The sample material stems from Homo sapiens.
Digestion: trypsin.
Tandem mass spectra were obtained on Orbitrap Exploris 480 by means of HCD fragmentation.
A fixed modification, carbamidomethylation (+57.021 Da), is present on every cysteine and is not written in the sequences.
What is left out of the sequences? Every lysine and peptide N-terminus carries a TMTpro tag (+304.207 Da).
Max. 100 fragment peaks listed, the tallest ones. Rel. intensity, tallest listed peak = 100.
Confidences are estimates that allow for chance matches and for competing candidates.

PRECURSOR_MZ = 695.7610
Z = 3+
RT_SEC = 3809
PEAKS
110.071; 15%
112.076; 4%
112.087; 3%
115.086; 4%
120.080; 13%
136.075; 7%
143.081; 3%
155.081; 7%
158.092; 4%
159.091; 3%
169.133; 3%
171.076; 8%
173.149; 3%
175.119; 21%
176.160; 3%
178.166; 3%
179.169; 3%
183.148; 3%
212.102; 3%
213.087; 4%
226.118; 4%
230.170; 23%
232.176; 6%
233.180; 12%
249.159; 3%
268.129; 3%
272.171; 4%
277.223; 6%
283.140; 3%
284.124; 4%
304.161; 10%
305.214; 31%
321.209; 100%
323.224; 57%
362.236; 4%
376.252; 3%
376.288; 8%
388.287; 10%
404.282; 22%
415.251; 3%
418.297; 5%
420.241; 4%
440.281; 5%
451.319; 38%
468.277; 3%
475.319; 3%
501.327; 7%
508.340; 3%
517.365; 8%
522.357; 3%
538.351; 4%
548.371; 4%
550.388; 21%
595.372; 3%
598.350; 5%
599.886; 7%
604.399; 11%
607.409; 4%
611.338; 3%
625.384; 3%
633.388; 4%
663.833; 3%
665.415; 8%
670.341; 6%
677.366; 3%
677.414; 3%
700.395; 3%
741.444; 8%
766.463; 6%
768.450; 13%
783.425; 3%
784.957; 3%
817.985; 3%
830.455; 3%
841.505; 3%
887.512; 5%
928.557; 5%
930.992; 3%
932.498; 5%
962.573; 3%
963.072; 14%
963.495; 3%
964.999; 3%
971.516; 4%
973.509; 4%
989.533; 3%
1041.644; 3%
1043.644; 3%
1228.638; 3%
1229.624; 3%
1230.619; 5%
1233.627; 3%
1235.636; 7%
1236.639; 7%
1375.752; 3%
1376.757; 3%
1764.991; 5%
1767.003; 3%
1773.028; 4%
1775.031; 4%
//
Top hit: VLSPADKTN(deam)VK
Conf.: 99%
Other contenders: n/a
PTMs: deamidation on N9; Elemental formula: C75[13C]21H164N16[15N]6O27; Explained intensity: 27%; Bond coverage: 8 of 10; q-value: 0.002; Taxon: Homo sapiens; Stretches of unproven order: P4-D6
Explained peaks:
284.12	int PAD
305.21	tag ion
376.29	a1
404.28	b1
451.32	y1
517.37	b2
550.39	y2
599.89	y5 2+
604.40	b3
665.42	y3
741.44	y8 2+
766.46	y4
768.45	b9 2+
784.96	y9 2+
817.99	b10 2+
841.51	y10 2+
887.51	b6
932.50	int PADKTN(deam)